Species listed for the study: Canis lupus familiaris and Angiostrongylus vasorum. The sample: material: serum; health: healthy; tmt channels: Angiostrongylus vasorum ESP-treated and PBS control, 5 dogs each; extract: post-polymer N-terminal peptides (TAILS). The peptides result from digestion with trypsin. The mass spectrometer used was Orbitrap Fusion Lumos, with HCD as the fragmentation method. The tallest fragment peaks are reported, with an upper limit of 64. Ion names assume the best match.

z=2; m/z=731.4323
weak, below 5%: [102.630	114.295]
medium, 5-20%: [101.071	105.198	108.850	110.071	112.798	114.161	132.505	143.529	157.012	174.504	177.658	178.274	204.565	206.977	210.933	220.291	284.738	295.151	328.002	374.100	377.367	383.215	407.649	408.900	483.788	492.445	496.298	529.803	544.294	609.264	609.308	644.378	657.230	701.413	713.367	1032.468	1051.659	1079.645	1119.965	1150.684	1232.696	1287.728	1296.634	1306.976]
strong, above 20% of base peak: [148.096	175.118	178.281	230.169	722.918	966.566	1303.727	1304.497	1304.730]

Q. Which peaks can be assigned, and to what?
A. 175.118 y1; 722.918 prec-NH3++; 966.566 b4; 230.169 cleaved tag; 1150.684 b6; 644.378 b7++; 1079.645 b5; 496.298 y4; 1287.728 b7; 295.151 y2-NH3; 483.788 b4++; 1051.659 a5; 383.215 y3; 110.071 imm. H

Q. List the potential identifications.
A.
- [TMT6plex]-YK[TMT6plex]SEIAHR	90%

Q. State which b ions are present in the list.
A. b4, b5, b6 and b7.

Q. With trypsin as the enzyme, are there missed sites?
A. 1 missed: after K2.

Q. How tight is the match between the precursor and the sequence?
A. Referenced to the computed m/z of 731.4325, the error is -0.3 ppm.